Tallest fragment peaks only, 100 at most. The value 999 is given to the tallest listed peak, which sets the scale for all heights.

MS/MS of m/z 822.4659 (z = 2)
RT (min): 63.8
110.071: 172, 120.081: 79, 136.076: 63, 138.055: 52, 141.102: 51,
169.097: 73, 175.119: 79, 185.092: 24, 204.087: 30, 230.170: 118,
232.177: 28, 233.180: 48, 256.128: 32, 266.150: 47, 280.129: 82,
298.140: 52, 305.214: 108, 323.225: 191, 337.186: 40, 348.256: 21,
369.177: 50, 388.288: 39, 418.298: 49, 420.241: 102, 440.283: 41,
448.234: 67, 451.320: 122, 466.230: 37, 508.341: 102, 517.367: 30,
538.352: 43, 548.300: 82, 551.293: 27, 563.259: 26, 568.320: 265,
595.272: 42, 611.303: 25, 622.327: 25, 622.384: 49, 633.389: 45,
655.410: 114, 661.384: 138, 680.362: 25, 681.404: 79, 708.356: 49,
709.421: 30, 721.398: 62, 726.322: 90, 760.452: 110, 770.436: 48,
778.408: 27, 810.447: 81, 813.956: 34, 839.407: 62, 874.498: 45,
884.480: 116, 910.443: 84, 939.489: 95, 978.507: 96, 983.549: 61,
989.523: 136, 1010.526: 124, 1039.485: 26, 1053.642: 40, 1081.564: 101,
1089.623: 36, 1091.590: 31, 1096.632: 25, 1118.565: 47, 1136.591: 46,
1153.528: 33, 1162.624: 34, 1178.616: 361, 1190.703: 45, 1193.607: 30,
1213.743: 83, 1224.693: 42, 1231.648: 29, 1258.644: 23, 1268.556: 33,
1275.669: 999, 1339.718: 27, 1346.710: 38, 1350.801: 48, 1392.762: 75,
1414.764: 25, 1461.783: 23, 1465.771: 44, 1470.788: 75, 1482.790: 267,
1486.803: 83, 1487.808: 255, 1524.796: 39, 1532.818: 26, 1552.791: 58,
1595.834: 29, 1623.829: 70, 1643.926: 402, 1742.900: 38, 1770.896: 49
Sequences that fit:
1. [+304.2071]-DQLVNDFGK[+304.2071] | 0.99
Modified residues: a TMTpro tag on the N-terminus and a TMTpro tag on K9
Error: -0.2 ppm
Intensity explained: 25%
Backbone bonds with an ion: 8 of 8
Order not fixed by the main ion series: none
Assigned peaks: 120.081 -> immonium F | 305.214 -> intact tag | 420.241 -> b1 | 451.320 -> y1 | 508.341 -> y2 | 548.300 -> b2 | 633.389 -> a3 | 655.410 -> y3 | 661.384 -> b3 | 760.452 -> b4 | 770.436 -> y4 | 813.956 -> precursor-NH3(2+) | 874.498 -> b5 | 884.480 -> y5 | 983.549 -> y6 | 989.523 -> b6 | 1096.632 -> y7 | 1136.591 -> b7 | 1193.607 -> b8 | 1224.693 -> y8 | 1643.926 -> precursor

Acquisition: The sample originates from Rattus norvegicus. Recorded for this sample: material: hippocampus; time: young adult (8 weeks old at start); tmt mix: ethanol gavage and water gavage rats; fraction: 24. The proteins underwent trypsin digestion. Data acquired on Q Exactive HF.